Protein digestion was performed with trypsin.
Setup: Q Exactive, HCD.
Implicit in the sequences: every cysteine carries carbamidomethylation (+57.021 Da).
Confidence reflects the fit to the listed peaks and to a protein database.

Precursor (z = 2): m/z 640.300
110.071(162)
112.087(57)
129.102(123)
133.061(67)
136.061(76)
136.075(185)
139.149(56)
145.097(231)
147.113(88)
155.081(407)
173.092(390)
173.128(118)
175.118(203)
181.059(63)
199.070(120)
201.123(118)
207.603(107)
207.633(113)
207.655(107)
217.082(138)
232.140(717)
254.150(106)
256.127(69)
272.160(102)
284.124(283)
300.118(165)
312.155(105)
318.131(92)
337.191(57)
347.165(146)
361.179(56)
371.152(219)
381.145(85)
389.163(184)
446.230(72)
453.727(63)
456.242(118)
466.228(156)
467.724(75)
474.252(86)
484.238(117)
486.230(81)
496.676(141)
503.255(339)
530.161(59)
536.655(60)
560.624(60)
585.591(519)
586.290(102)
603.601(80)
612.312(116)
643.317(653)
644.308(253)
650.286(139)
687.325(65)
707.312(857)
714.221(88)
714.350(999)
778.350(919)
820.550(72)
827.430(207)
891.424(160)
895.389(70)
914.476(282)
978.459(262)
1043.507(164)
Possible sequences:
#1 ATESLAGM[Oxidation]GVDGR - 0.99
Mods: oxidation on M8; Theoretical neutral mass: 1278.5874 Da; Share of listed intensity explained: 70%; Bond coverage: 11 of 12; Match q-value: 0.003; Termini: one end was not made by the enzyme; Order not fixed by the main ion series: A1-T2
Ion assignments: y8-CH4SO 714.350 | y8 778.350 | y7 707.312 | y2 232.140 | y7-CH4SO 643.317 | b2-H2O 155.081 | b2 173.092 | y5 503.255 | b3-H2O 284.124 | y10 978.459 | a2 145.097 | b4-H2O 371.152 | y9-CH4SO 827.430 | y1 175.118 | b4 389.163 | internal-TES-H2O 300.118 | y11-CH4SO 1043.507 | y9 891.424 | y3 347.165 | y6 650.286 | internal-ES 217.082 | internal-ES-H2O 199.070 | internal-SL-CO 173.128 | internal-SL 201.123 | b5-H2O 484.238 | internal-SLA-H2O 254.150 | internal-SLA 272.160 | y6-CH4SO 586.290 | internal-TES 318.131 | y5-NH3 486.230 | y4 446.230 | imm R-NH3 112.087